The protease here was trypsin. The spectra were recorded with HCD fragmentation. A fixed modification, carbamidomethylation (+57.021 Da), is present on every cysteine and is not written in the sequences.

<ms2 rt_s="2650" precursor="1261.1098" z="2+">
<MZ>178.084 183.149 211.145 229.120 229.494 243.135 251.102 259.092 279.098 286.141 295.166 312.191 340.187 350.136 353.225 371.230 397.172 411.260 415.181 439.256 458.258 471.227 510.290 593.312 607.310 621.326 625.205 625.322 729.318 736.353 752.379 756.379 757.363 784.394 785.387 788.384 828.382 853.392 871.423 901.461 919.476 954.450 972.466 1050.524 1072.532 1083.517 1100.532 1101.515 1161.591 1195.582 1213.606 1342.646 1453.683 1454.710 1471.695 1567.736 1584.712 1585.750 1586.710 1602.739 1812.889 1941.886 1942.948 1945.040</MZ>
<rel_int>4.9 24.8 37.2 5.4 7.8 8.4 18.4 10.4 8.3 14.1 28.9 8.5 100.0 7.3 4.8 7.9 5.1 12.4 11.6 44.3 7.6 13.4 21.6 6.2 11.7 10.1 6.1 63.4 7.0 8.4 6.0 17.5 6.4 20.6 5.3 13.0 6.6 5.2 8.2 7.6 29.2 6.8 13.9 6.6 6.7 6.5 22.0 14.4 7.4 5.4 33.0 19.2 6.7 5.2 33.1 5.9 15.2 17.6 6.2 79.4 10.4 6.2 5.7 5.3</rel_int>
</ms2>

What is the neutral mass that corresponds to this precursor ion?
The value is 2520.205 Da, the product of (m/z − 1.00728) and 2.

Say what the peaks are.
340.187 = internal-PLE | 1602.739 = b13+ | 625.322 = internal-PLEVAD | 439.256 = internal-PLEV | 211.145 = internal-PL | 1471.695 = b12+ | 1213.606 = b10+ | 919.476 = y8+ | 295.166 = y2+ | 183.149 = internal-PL-CO | 1100.532 = b9+ | 510.290 = internal-PLEVA | 784.394 = b6+ | 1342.646 = b11+ | 251.102 = internal-SY | 1584.712 = b13-H2O+ | 286.141 = internal-VAD | 972.466 = b8+ | 471.227 = internal-EMPL | 607.310 = b10++ | 415.181 = internal-EVAD | 259.092 = internal-EE | 1812.889 = b15+ | 621.326 = b5+ | 736.353 = b12++ | 243.135 = internal-IE | 279.098 = internal-DY | 871.423 = b7+ | 371.230 = b3+ | 901.461 = y8-H2O+ | 458.258 = b4+ | 350.136 = internal-ADY | 954.450 = b8-H2O+ | 1072.532 = a9+ | 1453.683 = b12-H2O+ | 1050.524 = y9+ | 1083.517 = b9-NH3+ | 1941.886 = b16+ | 1195.582 = b20++ | 229.120 = internal-EV | 853.392 = b7-H2O+ | 353.225 = b3-H2O+

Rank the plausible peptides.
KIESYYSTQIEEMPLEVADYL
How sure: 99%
Alternatives: none in contention